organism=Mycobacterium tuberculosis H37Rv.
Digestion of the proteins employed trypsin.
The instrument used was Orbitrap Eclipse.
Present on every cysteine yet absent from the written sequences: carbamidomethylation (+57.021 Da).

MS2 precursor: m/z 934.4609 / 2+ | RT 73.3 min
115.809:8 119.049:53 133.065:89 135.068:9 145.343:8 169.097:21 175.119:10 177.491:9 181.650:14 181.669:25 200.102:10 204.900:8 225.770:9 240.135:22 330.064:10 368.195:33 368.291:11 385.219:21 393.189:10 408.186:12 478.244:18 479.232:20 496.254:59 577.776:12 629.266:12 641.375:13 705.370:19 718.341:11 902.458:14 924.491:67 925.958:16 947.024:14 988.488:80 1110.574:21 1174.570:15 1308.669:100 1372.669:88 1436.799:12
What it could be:
* PAAQQPTWPADQALAM(ox)R 0.99
PTMs: oxidation on M16 | Elemental formula: C81H126N24O25S | Calculated mass: 1866.9047 Da | Precursor mass error: +1.4 ppm | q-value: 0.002 | Species: Mycobacterium tuberculosis
Assignments: y1 at 175.119 | y3 at 393.189 | y6 at 705.370 | y9 at 988.488 | y10 at 1174.570 | y12 at 1372.669 | b2 at 169.097 | b3 at 240.135 | b4 at 368.195 | b5 at 496.254 | y6-CH4SO at 641.375 | y9-CH4SO at 924.491 | y10-CH4SO at 1110.574 | y12-CH4SO at 1308.669 | b5-H2O at 478.244 | b5-NH3 at 479.232 | p-CH4SO^2 at 902.458 | p-NH3^2 at 925.958 | internal AQ at 200.102